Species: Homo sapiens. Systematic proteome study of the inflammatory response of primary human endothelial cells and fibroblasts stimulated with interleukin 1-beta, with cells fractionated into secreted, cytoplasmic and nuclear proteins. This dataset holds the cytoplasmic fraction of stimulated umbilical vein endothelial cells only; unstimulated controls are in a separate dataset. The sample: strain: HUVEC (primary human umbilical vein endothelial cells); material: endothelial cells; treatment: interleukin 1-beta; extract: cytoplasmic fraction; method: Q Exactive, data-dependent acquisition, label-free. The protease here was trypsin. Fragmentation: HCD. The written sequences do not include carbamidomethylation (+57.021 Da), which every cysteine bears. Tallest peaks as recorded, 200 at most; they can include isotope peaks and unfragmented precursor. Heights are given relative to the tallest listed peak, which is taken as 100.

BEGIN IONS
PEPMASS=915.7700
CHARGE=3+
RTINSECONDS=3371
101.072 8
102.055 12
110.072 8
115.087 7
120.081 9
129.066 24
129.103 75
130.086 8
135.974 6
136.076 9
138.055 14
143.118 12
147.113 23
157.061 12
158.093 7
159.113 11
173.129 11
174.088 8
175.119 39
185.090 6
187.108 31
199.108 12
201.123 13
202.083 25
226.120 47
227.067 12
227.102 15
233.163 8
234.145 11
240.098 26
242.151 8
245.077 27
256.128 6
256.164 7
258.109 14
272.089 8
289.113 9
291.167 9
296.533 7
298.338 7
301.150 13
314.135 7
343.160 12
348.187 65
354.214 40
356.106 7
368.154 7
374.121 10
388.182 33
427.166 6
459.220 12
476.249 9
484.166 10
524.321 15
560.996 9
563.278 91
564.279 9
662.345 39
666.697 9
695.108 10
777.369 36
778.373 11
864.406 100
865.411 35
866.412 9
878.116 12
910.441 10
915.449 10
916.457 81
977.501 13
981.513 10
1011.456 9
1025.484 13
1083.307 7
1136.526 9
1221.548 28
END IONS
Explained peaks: y1 at 147.113, y2 at 234.145, y3 at 291.167, y4 at 348.187, y5 at 476.249, y6 at 563.278, y7 at 662.345, y8 at 777.369, y9 at 864.406, y10 at 977.501, y12 at 1221.548, b2 at 187.108, b3 at 301.150, b4 at 388.182, y1-18 at 129.103, y1-17 at 130.086, y5-17 at 459.220, a2 at 159.113, LS-28 internal at 173.129, SN-28 internal at 174.088, SP internal at 185.090, PE-28 internal at 199.108, LS internal at 201.123, SN internal at 202.083, PQ internal at 226.120, ED-18 internal at 227.067, PE internal at 227.102, EQ-18 internal at 240.098, ED internal at 245.077, EQ internal at 258.109, SNS internal at 289.113, SPE internal at 314.135, PQK internal at 354.214, EDE-18 internal at 356.106, EDE internal at 374.121, PQKAV internal at 524.321, imm(Q) at 101.072, imm(E) at 102.055, y6 isotope at 564.279, y8 isotope at 778.373, y9 isotope at 865.411, y9 2nd isotope at 866.412
Peptide call: VSNSPEPQKAVEQEDELSDVSQGGSK selected as M+1
Estimated probability: 0.90
Mods: none
Formula: C112H182N32O48
Monoisotopic mass: 2743.2784 Da
Bonds covered: 14 of 25
Protein match: C-Jun-amino-terminal kinase-interacting protein 4 (SPAG9, O60271)
Protein positions: 248-273
Organism: Homo sapiens
Observed mass: 2744.288 Da (M+1 peak)
Residues the ladder does not order: V1-S2, P5-E14, D15-E16